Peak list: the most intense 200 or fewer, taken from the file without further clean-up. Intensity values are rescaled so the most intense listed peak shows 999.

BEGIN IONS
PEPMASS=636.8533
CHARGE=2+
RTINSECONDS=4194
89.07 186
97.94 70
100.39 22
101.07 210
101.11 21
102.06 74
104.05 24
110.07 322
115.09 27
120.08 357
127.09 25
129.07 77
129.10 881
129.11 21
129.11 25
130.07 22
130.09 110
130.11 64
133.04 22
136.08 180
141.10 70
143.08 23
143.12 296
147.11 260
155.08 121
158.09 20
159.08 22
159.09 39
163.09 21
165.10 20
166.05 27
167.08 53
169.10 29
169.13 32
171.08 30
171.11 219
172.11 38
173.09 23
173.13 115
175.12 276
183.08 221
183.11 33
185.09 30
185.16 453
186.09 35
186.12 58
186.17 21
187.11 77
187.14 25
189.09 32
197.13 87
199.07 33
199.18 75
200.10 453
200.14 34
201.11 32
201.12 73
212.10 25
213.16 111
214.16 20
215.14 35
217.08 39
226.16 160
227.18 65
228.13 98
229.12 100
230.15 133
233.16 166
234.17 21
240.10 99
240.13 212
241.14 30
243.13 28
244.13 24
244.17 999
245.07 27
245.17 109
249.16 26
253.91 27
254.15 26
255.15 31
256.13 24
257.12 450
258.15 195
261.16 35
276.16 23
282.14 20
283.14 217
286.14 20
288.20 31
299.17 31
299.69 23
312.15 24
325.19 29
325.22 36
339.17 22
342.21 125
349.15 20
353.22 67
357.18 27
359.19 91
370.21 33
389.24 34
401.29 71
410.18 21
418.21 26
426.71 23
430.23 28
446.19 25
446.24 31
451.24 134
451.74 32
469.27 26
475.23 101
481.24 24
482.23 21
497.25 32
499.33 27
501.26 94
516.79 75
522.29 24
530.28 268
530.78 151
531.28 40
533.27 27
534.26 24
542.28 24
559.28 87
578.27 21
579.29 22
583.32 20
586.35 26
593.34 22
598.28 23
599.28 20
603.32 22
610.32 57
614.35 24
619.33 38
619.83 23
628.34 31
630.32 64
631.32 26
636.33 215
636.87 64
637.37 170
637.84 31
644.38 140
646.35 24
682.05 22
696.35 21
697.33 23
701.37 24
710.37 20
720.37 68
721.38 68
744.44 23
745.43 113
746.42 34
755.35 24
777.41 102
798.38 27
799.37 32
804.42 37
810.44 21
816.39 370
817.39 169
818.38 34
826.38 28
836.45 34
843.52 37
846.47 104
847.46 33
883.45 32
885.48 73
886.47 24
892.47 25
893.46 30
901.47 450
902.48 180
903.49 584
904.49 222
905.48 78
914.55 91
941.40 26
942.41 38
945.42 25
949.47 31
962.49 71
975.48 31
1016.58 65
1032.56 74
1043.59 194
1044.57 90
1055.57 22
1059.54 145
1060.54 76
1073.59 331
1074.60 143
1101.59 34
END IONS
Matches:
  AQGIGTTGADLIR, probability 0.90
Modified residues: none
Formula: C53H93N17O19
Error: +6.8 ppm
Protein match: Intraflagellar transport protein 81 homolog (NEMVEDRAFT_v1g174414, A7SUB4)
Location: 252-264
Organism: Nematostella vectensis
What each peak is: 101.07 = immonium Q; 129.11 = immonium R; 158.09 = y1-NH3+; 172.11 = a2+; 175.12 = y1+; 183.08 = b2-NH3+; 200.10 = b2+; 201.11 = b2+ isotope; 228.13 = int GIG; 240.10 = b3-NH3+; 257.12 = b3+; 288.20 = y2+; 299.17 = int QGI; 342.21 = a4+; 357.18 = int GADL; 370.21 = b4+; 401.29 = y3+; 628.34 = prec-NH3++; 644.38 = y6+; 745.43 = y7+; 846.47 = y8+; 885.48 = y9-H2O+; 903.49 = y9+; 904.49 = y9+ isotope; 1016.58 = y10+; 1055.57 = y11-H2O+; 1073.59 = y11+; 1074.60 = y11+ isotope

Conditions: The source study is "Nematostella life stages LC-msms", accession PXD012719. The sample comes from Nematostella vectensis. The peptides come from proteins digested with trypsin. Spectra were acquired by HCD fragmentation; the instrument was Q Exactive.